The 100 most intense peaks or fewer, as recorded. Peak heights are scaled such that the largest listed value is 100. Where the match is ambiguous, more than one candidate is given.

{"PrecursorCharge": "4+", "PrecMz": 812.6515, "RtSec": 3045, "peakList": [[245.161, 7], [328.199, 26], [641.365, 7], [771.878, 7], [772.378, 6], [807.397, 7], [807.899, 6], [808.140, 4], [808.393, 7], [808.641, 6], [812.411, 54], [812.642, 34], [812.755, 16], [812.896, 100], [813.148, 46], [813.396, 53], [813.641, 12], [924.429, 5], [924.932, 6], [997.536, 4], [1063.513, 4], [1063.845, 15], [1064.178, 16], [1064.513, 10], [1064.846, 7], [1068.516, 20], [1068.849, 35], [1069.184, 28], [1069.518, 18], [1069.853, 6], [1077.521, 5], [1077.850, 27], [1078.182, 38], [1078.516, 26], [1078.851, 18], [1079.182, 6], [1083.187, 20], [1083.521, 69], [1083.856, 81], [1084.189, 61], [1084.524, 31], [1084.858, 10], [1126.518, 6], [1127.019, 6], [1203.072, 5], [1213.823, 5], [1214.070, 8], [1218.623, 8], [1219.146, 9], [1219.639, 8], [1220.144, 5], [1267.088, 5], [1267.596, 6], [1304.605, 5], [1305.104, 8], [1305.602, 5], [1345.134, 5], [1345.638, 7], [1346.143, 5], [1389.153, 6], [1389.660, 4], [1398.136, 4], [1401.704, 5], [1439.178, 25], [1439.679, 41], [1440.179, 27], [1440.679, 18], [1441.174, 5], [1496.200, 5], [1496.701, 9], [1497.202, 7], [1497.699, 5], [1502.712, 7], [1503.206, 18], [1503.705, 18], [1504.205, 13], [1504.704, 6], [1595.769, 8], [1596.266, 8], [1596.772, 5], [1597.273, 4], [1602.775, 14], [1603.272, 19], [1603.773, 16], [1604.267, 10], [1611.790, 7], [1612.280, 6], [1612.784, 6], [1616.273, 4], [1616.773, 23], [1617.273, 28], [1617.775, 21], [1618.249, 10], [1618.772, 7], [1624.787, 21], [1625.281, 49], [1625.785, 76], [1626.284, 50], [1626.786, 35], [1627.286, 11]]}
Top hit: LNIPADQVELSM[Oxidation]GM[Oxidation]SADFQHAVEVGSTNVR - secure, 99%
PTMs: oxidation on M12 and oxidation on M14 | Calculated mass: 3246.5285 Da | Error: +14.9 ppm | Source protein: Pyridoxal phosphate homeostasis protein (PLPBP, O94903)
Peak annotations:
| m/z | ion |
|---|---|
| 245.16 | c2 |
| 641.37 | c6 |
| 771.88 | z14 2+ |
| 772.38 | z14 2+ isotope |
| 807.40 | z15 2+ |
| 807.90 | z15 2+ isotope |
| 808.14 | precursor-H2O 4+ |
| 808.39 | precursor-H2O 4+ isotope |
| 808.64 | precursor-H2O 4+ 2nd isotope |
| 812.64 | precursor 4+ |
| 812.90 | precursor 4+ isotope |
| 813.15 | precursor 4+ 2nd isotope |
| 813.40 | precursor 4+ 3rd isotope |
| 924.43 | z17 2+ |
| 924.93 | z17 2+ isotope |
| 997.54 | c9 |
| 1083.19 | precursor 3+ |
| 1083.52 | precursor 3+ isotope |
| 1083.86 | precursor 3+ 2nd isotope |
| 1084.19 | precursor 3+ 3rd isotope |
| 1126.52 | z21 2+ |
| 1127.02 | z21 2+ isotope |
| 1267.09 | c23 2+ |
| 1267.60 | c23 2+ isotope |
| 1304.61 | z24 2+ |
| 1305.10 | z24 2+ isotope |
| 1305.60 | z24 2+ 2nd isotope |
| 1345.13 | c25 2+ |
| 1345.64 | c25 2+ isotope |
| 1346.14 | c25 2+ 2nd isotope |
| 1401.70 | c13 |
| 1439.18 | c27 2+ |
| 1439.68 | c27 2+ isotope |
| 1440.18 | c27 2+ 2nd isotope |
| 1440.68 | c27 2+ 3rd isotope |
| 1496.20 | c28 2+ |
| 1496.70 | c28 2+ isotope |
| 1497.20 | c28 2+ 2nd isotope |
| 1497.70 | c28 2+ 3rd isotope |
| 1502.71 | z28 2+ |
| 1503.21 | z28 2+ isotope |
| 1503.71 | z28 2+ 2nd isotope |
| 1504.21 | z28 2+ 3rd isotope |
| 1625.79 | b16-CH4SO |
| 1626.79 | b16-CH4SO isotope |

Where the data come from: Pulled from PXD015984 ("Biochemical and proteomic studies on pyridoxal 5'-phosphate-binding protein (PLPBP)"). In terms of species, the sample is from Homo sapiens. Recorded for this sample: treatment: DSSO cross-linking. The proteins underwent trypsin digestion. Instrument and fragmentation method: Orbitrap Fusion ETD, EThcD.